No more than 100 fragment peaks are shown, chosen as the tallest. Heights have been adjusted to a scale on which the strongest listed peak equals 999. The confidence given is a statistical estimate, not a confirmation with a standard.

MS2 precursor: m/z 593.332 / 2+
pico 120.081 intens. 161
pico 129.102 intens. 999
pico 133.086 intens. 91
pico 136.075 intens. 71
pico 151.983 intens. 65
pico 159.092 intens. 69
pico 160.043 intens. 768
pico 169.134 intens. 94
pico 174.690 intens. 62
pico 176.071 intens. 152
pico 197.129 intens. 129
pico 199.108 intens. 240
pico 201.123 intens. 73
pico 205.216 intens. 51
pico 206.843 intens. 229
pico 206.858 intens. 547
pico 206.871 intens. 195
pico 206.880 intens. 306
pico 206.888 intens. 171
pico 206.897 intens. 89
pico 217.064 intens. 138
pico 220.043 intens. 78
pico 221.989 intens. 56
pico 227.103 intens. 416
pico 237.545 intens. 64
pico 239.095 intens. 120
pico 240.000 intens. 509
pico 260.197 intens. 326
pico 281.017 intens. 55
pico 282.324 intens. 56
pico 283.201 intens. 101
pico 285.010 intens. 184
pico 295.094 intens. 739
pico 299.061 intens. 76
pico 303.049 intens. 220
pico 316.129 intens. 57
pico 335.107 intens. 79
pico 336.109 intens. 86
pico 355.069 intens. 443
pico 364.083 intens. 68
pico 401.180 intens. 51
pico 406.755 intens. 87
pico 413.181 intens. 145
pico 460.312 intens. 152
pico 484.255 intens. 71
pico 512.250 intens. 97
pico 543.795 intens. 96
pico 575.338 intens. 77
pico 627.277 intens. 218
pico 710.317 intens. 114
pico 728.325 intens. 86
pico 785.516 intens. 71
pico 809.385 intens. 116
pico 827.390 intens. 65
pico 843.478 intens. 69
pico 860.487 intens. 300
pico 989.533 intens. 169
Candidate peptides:
1) VPEWVDTVKL, 99%
Modifications: none; Formula: C56H88N12O16; Calculated mass: 1184.6441 Da; Matched intensity: 17%; Backbone bonds with an ion: 8 of 9; Protein match: Small ribosomal subunit protein eS19 (RPS19, P39019); Protein positions: 30-39; Organism: Homo sapiens; Precursor neutral mass: 1184.649 Da; Termini: one end was not made by the enzyme
Ion assignments:
W immonium	159.092
a2	169.134
b2	197.129
y2	260.197
y4	460.312
a4	484.255
b4	512.250
y9^2	543.795
y5	575.338
b7-H2O	809.385
b7	827.390
y7	860.487
y8	989.533

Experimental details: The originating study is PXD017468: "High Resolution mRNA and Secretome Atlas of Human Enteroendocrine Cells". Sample: Homo sapiens. Conditioned medium collected 24 h after 10 µM forskolin stimulation; 10 kDa filtrate peptides desalted by C18 and SCX STAGE tips; nano-LC on Poroshell C18 (95 min gradient), Orbitrap HF-X, data-dependent top-15 HCD. Recorded for this sample: material: organoid conditioned medium; treatment: forskolin; dose: 10 µM; time: 24 h secretion after 5 days differentiation; extract: 10 kDa filtrate, endogenous peptides. The proteins had been digested by trypsin. Fragmentation type: HCD.